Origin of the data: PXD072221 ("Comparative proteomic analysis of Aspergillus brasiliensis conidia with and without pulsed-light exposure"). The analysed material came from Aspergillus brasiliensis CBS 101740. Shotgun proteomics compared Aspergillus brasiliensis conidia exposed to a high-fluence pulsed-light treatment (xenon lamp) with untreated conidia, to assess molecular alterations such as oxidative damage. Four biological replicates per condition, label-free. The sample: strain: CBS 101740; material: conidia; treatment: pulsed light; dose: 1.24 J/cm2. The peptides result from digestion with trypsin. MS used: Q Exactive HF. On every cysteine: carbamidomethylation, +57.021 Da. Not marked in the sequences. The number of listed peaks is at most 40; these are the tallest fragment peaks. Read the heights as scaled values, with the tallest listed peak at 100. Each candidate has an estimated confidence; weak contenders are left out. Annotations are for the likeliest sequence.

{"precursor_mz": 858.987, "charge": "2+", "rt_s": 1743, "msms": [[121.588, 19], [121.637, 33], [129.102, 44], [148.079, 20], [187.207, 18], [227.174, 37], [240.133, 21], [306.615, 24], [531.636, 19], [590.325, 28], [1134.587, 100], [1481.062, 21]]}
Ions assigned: b(2) 227.174 | y(5) 590.325 | y(10) 1134.587
Shortlist:
1) IIVEKPFGKDLQSSR | 60%
2) something unlisted | 40%
Measured neutral mass: 1715.959 Da